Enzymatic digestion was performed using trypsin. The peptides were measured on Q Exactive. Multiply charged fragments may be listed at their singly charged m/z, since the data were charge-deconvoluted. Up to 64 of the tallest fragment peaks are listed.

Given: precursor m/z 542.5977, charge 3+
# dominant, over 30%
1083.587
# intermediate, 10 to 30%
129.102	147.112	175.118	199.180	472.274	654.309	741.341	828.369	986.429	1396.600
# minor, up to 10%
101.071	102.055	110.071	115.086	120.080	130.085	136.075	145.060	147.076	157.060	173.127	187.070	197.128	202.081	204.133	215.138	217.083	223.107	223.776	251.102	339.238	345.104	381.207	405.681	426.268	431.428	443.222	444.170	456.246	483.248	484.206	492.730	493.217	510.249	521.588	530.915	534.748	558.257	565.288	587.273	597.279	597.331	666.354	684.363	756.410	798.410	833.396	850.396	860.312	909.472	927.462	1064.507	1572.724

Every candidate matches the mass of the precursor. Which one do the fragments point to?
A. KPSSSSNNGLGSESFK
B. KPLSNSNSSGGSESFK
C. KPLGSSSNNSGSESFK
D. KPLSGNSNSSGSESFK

Answer: D

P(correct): 0.99
Ions assigned: {"147.112": "y1 +K", "381.207": "y3 +SF", "510.249": "y4 +E", "597.279": "y5 +S", "654.309": "y6 +G", "741.341": "y7 +S", "828.369": "y8 +S", "339.238": "b3 +KPL", "426.268": "b4 +S", "597.331": "b6 +GN", "684.363": "b7 +S", "798.410": "b8 +N", "443.222": "b9++ +S", "129.102": "y1-H2O", "130.085": "y1-NH3", "405.681": "y8-H2O++", "666.354": "b7-H2O", "102.055": "immonium E", "120.080": "immonium F"}